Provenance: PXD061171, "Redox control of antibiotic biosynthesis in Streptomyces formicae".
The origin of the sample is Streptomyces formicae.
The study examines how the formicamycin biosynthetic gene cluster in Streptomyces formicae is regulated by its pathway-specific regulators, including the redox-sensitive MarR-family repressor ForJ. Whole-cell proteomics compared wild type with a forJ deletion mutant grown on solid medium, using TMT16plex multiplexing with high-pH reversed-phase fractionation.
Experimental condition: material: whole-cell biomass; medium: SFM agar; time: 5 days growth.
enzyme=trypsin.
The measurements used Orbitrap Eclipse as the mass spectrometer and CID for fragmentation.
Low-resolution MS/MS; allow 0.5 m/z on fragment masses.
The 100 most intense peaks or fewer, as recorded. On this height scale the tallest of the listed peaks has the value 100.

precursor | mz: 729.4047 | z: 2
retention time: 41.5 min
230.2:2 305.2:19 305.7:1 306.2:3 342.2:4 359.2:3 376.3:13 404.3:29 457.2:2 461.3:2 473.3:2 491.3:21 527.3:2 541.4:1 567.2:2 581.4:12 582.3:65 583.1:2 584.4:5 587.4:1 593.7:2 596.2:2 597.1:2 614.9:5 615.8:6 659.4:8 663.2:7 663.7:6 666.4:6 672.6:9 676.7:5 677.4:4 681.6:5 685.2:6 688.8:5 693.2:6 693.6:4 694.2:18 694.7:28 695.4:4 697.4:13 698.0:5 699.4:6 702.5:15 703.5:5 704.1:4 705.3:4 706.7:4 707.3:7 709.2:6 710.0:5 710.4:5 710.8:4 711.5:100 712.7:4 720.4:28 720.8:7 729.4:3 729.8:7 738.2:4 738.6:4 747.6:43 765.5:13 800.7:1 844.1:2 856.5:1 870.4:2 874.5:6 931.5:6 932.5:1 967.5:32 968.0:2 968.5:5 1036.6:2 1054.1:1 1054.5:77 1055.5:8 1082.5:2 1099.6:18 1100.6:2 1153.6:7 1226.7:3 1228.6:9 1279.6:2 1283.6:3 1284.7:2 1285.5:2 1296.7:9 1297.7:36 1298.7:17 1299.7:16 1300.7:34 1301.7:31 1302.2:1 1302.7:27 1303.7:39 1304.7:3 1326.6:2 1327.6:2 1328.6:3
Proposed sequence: [TMTpro]-VSPAAGSGPAPSR, 0.99
PTMs: a TMTpro tag on the N-terminus; Formula: C56[13C]7H105N17[15N]2O20; Calculated monoisotopic mass: 1456.7959 Da; Matched intensity: 28%; Bonds covered: 8 of 12; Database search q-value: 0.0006; Taxon: Streptomyces formicae; Measured neutral mass: 1456.795 Da; Order not shown by the fragments: A5-S7, P9-A10, P11-S12
Fragment assignments: [(342.2, "y3-NH3"), (359.2, "y3"), (376.3, "a1"), (404.3, "b1"), (473.3, "b2-H2O"), (491.3, "b2"), (527.3, "y5"), (567.2, "y6-NH3"), (584.4, "y6"), (659.4, "b4"), (702.5, "a5"), (720.4, "precursor-H2O²⁺"), (856.5, "b7-H2O"), (870.4, "y10"), (874.5, "b7"), (931.5, "b8"), (932.5, "b8 iso1"), (967.5, "y11"), (1036.6, "y12-H2O"), (1054.5, "y12"), (1055.5, "y12 iso1"), (1099.6, "b10"), (1100.6, "b10 iso1"), (1283.6, "b12"), (1284.7, "b12 iso1")]